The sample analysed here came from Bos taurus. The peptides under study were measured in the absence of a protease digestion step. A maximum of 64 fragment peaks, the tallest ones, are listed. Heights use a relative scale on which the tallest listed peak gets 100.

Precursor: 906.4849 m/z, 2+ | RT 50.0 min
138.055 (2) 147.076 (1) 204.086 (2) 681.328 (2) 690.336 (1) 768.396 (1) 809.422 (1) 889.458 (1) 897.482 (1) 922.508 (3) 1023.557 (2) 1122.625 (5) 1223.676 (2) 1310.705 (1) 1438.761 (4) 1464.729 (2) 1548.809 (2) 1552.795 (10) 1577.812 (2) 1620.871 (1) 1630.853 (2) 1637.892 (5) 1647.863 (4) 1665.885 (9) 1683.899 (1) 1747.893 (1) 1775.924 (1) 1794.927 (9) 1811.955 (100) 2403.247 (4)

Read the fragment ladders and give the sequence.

The precursor's neutral mass is 1810.955 Da, given m/z 906.4849 and charge 2+.

The b series is read from the N-terminus and starts from a proton (1.007):
b? 681.328: +680.321 = unidentified residues
b? 809.422: +128.094 = K
b? 922.508: +113.086 = L/I
b? 1023.557: +101.049 = T
b? 1122.625: +99.068 = V
b? 1223.676: +101.051 = T
b? 1310.705: +87.029 = S
b? 1438.761: +128.056 = Q
b? 1552.795: +114.034 = N
b? 1665.885: +113.090 = L/I
From the final b ion to the full peptide (MH+, water subtracted): 128.07 = Q

The steps fix [gap 680.321]KLTVTSQNLQ, where a mass stands for residues that they leave open. Each L may be isoleucine.

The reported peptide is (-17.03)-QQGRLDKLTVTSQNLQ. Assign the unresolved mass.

(-17.03)-QQGRLD accounts for the 680.321 gap (calc. 680.324).
Total: 1810.954 Da calculated, 1810.955 Da from the precursor.

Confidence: 99%
Peak annotations:
m/z 147.076: y1
m/z 681.328: b6
m/z 690.336: y6
m/z 768.396: b14-NH3 2+
m/z 809.422: b7
m/z 897.482: prec-H2O 2+
m/z 922.508: b8
m/z 1023.557: b9
m/z 1122.625: b10
m/z 1223.676: b11
m/z 1310.705: b12
m/z 1438.761: b13
m/z 1552.795: b14
m/z 1637.892: a15
m/z 1647.863: b15-H2O
m/z 1665.885: b15
m/z 1683.899: y15-NH3
m/z 1811.955: prec